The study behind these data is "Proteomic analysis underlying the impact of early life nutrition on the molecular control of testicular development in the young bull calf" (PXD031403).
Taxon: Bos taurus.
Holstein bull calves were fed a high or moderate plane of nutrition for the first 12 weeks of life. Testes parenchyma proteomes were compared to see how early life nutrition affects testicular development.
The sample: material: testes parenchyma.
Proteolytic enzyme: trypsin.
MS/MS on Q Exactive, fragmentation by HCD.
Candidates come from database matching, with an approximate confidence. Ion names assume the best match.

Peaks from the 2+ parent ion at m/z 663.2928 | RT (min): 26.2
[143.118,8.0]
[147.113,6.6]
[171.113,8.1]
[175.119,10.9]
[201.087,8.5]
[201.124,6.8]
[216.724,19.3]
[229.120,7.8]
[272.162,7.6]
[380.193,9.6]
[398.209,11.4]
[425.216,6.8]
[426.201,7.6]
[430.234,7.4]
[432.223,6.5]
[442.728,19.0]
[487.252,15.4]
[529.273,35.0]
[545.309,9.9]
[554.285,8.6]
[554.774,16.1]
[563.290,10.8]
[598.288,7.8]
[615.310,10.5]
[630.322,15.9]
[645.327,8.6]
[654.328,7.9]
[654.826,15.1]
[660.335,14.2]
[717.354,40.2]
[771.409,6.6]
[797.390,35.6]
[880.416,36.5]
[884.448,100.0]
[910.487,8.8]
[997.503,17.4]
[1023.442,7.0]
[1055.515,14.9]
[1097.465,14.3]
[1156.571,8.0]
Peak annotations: {"175.119": "y1", "432.223": "y3", "529.273": "y4", "630.322": "y5", "717.354": "y6", "880.416": "y7", "1097.465": "y9", "229.120": "b2", "201.124": "a2"}
Possible sequences:
- LDGC(cam)YSTPQER [99%]
Modified residues: carbamidomethylation on C4; Formula: C54H84N16O21S; Explained intensity: 28%; Source protein: Alpha-N-acetylgalactosaminidase (NAGA, Q58DH9); Protein's organism: Bos taurus; Order taken from the database: L1-D2, G3-C4, Q9-E10